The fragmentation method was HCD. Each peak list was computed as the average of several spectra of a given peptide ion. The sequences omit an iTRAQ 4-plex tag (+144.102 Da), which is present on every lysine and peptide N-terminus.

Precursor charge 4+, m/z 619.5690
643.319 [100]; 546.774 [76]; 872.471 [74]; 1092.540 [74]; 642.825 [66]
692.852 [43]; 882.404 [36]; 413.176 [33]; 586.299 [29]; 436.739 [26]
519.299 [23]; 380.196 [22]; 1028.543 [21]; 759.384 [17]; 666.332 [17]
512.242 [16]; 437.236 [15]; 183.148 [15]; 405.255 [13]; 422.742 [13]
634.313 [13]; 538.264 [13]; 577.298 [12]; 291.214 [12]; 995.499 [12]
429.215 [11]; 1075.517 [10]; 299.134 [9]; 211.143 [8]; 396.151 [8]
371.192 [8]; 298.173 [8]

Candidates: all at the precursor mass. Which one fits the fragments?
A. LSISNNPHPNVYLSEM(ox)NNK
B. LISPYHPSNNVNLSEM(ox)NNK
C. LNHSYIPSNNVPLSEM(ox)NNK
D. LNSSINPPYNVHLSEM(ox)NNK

Candidate C. Count the b and y ions that match: 6 for A, 8 for B, 13 for C and 6 for D.

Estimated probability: 99%
Fragment annotation: 643.319: b10^2 13C | 546.774: y8^2 | 872.471: b6 | 1092.540: y8 | 642.825: b10^2 | 882.404: y6 | 413.176: int(PSNN) | 436.739: b6^2 | 519.299: y3 | 380.196: b5^2 | 1028.543: y8-64 | 759.384: b5 | 666.332: y4 | 512.242: int(PSNNV) | 437.236: b6^2 13C | 183.148: int(IP-28) | 405.255: y2 | 634.313: b10-17^2 | 538.264: y8-17^2 | 291.214: y1 | 995.499: y7 | 1075.517: y8-17 | 299.134: int(PSN) | 211.143: int(IP) | 371.192: b5-18^2 | 298.173: int(IPS)